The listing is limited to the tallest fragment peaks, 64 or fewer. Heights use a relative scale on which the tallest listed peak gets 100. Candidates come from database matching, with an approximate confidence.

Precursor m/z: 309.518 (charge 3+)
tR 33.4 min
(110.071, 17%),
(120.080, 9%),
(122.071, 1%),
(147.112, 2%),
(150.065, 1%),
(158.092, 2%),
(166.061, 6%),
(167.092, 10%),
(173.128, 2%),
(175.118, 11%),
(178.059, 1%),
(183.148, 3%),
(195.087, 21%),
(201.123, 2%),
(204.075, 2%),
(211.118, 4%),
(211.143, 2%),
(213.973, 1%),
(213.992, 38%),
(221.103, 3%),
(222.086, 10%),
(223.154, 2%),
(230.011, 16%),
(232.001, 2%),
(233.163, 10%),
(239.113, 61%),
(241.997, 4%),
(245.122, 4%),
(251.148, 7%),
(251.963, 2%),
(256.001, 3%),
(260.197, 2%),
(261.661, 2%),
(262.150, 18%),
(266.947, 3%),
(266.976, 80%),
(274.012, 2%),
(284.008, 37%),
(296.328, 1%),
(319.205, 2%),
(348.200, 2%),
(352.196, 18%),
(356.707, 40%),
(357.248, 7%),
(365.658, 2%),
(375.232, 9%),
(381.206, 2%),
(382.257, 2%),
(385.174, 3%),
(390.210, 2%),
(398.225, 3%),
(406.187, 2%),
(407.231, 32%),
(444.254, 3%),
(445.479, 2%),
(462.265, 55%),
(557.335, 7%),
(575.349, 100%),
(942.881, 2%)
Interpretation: LTHLSLSR
Reliability: firm
Lower-ranked matches: nothing close
PTMs: none
Matched intensity: 57%
From protein: M-phase inducer phosphatase 2 (CDC25B, P30305)
Species: Homo sapiens
Residues the ladder does not order: none
Fragment annotation:
mz,ion
175.12,y1
262.15,y2
375.23,y3
462.27,y4
575.35,y5
356.71,y6++
407.23,y7++
352.20,b3
158.09,y1-NH3
245.12,y2-NH3
444.25,y4-H2O
557.34,y5-H2O
398.23,y7-H2O++
173.13,internal LS-CO
201.12,internal LS
211.12,internal TH-CO
221.10,internal TH-H2O
223.15,internal HL-CO
239.11,internal TH
251.15,internal HL
110.07,H immonium

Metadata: Material from Homo sapiens was analysed. Peptides were generated by digestion with trypsin. MS/MS fragmentation: HCD.